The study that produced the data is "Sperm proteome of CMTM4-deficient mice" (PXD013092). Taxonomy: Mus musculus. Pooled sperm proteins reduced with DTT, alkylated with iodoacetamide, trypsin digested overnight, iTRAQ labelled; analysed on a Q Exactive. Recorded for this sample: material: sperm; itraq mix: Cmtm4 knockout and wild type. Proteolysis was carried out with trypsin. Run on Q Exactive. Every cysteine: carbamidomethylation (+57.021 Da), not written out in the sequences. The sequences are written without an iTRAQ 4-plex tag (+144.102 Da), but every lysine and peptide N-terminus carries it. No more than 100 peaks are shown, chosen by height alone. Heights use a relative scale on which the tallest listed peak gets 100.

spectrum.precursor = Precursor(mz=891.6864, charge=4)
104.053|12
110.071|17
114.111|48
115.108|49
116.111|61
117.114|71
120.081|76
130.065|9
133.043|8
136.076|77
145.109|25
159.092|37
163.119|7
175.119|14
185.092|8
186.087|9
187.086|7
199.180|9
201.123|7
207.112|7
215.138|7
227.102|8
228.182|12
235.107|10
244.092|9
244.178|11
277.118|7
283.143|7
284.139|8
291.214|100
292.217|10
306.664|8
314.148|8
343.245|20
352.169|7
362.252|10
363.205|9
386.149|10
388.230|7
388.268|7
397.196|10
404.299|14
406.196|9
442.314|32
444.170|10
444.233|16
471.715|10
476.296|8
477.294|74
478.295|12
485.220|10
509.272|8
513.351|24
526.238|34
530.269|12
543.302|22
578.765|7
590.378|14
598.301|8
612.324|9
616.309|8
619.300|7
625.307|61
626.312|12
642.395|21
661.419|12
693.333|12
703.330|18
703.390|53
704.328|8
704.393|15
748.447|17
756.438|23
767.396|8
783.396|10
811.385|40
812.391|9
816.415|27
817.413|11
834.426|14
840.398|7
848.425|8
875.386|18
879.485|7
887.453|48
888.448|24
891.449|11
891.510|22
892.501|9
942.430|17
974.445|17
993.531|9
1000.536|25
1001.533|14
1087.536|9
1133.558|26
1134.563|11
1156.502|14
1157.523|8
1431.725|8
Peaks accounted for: 291.214 y1 +K; 477.294 y2 +W; 590.378 y3 +L; 661.419 y4 +A; 748.447 y5 +S; 879.485 y6 +M; 993.531 y7 +N; 444.233 b3 +NGQ; 543.302 b4 +V; 703.330 b5 +C; 816.415 b6 +L; 887.453 b7 +A; 1000.536 b8 +L; 244.092 DGA internal; 314.148 ANQ internal; 104.053 imm(M); 120.081 imm(F); 133.043 imm(C(cam)); 136.076 imm(Y); 159.092 imm(W); 145.109 tag ion; 114.111 reporter ion; 115.108 reporter ion; 116.111 reporter ion; 117.114 reporter ion; 292.217 y1 iso1; 478.295 y2 iso1; 704.328 b5 iso1; 817.413 b6 iso1; 1001.533 b8 iso1
Suggested sequence: NGQVCLALYGDGAANQGQVFEAYNMSALWK 0.90
Formula: C152[13C]6H239N41[15N]2O47S2
Mass error: -1.5 ppm
Matched intensity: 49%
Protein's organism: Mus musculus
Measured neutral mass: 3562.716 Da
Order not shown by the fragments: N1-Q3, Y9-Y23